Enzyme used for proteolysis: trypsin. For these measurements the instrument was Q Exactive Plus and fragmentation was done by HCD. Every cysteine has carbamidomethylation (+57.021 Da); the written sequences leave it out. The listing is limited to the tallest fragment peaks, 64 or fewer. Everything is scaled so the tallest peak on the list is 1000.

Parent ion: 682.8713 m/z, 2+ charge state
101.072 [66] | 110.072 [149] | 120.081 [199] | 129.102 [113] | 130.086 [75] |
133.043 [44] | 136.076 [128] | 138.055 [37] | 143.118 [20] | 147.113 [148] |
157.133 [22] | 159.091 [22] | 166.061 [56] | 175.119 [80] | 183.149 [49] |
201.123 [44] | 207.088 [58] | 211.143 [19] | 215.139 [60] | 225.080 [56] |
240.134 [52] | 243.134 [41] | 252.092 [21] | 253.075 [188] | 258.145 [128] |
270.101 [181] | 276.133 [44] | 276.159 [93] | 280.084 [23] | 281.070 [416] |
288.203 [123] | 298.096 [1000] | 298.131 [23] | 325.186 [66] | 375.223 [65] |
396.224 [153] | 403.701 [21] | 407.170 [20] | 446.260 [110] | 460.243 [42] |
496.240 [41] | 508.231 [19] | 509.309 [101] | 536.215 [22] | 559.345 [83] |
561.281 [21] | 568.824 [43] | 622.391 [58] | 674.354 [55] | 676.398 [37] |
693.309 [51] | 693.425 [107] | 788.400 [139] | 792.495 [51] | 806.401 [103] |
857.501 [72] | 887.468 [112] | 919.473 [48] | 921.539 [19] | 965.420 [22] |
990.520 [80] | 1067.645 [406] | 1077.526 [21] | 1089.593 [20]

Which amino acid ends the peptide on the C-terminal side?
Lysine (K).

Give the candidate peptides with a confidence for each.
CHPINAILAVEK (very strong)

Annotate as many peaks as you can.
110.07 [imm. H] | 129.10 [y(1)-H2O] | 130.09 [y(1)-NH3] | 133.04 [a(1)] | 147.11 [y(1)] | 183.15 [int(PI-CO)] | 211.14 [int(PI)] | 258.15 [y(2)-H2O] | 270.10 [a(2)] | 276.16 [y(2)] | 280.08 [b(2)-H2O] | 298.10 [b(2)] | 325.19 [int(PIN)] | 375.22 [y(3)] | 396.22 [int(PINA)] | 403.70 [b(7)++] | 446.26 [y(4)] | 460.24 [b(8)++] | 508.23 [b(4)] | 509.31 [int(PINAI)] | 559.35 [y(5)] | 622.39 [int(PINAIL)] | 674.35 [precursor-NH3++] | 693.31 [b(6)] | 788.40 [b(7)-H2O] | 806.40 [b(7)] | 857.50 [y(8)] | 919.47 [b(8)] | 990.52 [b(9)] | 1067.65 [y(10)] | 1089.59 [b(10)]

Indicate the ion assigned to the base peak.
That peak, m/z 298.096, is b(2): the first 2 residues (CH), charge 1+.

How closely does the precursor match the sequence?
Computed m/z 682.8714, giving -0.1 ppm error.

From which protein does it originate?
Lutropin subunit beta (LHB, P01229), residues 29 to 40.

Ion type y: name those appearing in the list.
y1, y2, y3, y4, y5, y8 and y10.